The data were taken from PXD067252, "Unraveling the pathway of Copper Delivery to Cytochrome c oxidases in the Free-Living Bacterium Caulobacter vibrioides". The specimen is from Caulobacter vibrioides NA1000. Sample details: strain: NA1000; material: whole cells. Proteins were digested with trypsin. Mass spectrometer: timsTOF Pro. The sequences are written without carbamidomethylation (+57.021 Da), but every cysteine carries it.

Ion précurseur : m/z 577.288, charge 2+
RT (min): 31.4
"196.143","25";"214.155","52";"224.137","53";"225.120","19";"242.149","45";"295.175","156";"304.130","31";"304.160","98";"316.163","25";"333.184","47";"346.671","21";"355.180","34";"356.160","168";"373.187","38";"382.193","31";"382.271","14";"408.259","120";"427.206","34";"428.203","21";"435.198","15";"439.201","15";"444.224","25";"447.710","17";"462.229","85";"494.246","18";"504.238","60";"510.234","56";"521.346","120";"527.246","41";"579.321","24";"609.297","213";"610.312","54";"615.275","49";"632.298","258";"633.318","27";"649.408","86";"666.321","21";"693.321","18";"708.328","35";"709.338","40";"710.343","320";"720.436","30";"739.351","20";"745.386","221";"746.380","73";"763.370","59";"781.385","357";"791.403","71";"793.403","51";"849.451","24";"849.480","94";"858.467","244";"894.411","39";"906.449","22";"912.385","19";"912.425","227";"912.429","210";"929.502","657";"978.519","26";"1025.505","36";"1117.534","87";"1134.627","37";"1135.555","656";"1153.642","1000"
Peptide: QLMATFESAR
Est. probability: 99%
Other candidates: none found
Theoretical neutral mass: 1152.5597 Da
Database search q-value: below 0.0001
Order not fixed by the main ion series: S8-R10
What each peak is: a2 at 214.155; b2-18 at 224.137; b2-17 at 225.120; b2 at 242.149; internal MAT at 304.130; y3-17 at 316.163; y3 at 333.184; y6-18(2+) at 346.671; b3-18 at 355.180; b3-17 at 356.160; b3 at 373.187; y7-18(2+) at 382.193; b4-17 at 427.206; b4 at 444.224; y8-18(2+) at 447.710; y4 at 462.229; y5 at 609.297; y6-17 at 693.321; y6 at 710.343; y7-18 at 763.370; y7 at 781.385; y8-18 at 894.411; y8 at 912.425; y9 at 1025.505